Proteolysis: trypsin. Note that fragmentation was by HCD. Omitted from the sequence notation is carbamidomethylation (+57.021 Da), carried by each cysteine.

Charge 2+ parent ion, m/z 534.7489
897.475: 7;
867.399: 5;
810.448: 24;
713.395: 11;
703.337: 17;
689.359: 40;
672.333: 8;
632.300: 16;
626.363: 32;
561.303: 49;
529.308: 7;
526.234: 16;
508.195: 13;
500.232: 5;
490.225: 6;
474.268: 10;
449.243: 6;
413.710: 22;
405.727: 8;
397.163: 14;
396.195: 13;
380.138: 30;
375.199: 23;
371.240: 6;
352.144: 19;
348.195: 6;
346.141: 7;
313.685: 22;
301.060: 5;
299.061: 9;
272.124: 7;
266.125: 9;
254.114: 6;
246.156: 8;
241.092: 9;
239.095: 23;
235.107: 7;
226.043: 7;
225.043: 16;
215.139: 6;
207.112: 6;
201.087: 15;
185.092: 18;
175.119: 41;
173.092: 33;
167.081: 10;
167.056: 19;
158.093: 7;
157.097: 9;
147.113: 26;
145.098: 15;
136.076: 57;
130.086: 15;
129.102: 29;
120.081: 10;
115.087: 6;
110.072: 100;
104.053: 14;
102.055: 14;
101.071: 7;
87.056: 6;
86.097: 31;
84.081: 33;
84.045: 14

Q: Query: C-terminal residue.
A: Arginine, symbol R.

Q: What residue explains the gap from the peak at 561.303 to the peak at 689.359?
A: That is a gap of 128.056, so it matches glutamine (Q) (residue mass 128.059).

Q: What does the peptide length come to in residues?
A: The peptide is 9 residues long.

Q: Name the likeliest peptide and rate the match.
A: [-17.0265]-QMHQSVAER
Chance of being right: 99%

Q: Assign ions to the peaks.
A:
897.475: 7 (unknown);
867.399: 5 (unknown);
810.448: 24 (unknown);
713.395: 11 (unknown);
703.337: 17 (unknown);
689.359: 40 (y6);
672.333: 8 (y6-NH3);
632.300: 16 (unknown);
626.363: 32 (unknown);
561.303: 49 (y5);
529.308: 7 (unknown);
526.234: 16 (prec-NH3^2);
508.195: 13 (b4);
500.232: 5 (unknown);
490.225: 6 (unknown);
474.268: 10 (y4);
449.243: 6 (unknown);
413.710: 22 (y7^2);
405.727: 8 (unknown);
397.163: 14 (internal MHQ);
396.195: 13 (unknown);
380.138: 30 (b3);
375.199: 23 (y3);
371.240: 6 (unknown);
352.144: 19 (a3);
348.195: 6 (unknown);
346.141: 7 (unknown);
313.685: 22 (unknown);
301.060: 5 (unknown);
299.061: 9 (unknown);
272.124: 7 (unknown);
266.125: 9 (unknown);
254.114: 6 (unknown);
246.156: 8 (unknown);
241.092: 9 (unknown);
239.095: 23 (unknown);
235.107: 7 (unknown);
226.043: 7 (unknown);
225.043: 16 (unknown);
215.139: 6 (unknown);
207.112: 6 (unknown);
201.087: 15 (unknown);
185.092: 18 (unknown);
175.119: 41 (y1);
173.092: 33 (unknown);
167.081: 10 (unknown);
167.056: 19 (unknown);
158.093: 7 (y1-NH3);
157.097: 9 (unknown);
147.113: 26 (unknown);
145.098: 15 (unknown);
136.076: 57 (unknown);
130.086: 15 (unknown);
129.102: 29 (unknown);
120.081: 10 (unknown);
115.087: 6 (unknown);
110.072: 100 (immonium H);
104.053: 14 (immonium M);
102.055: 14 (immonium E);
101.071: 7 (immonium Q);
87.056: 6 (unknown);
86.097: 31 (unknown);
84.081: 33 (unknown);
84.045: 14 (a1)

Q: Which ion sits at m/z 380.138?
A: The m/z 380.138 peak is b3, meaning the first 3 residues (QMH), charge 1+.

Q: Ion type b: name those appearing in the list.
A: b3 and b4.

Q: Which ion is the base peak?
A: m/z 110.072: immonium H, the immonium ion of histidine.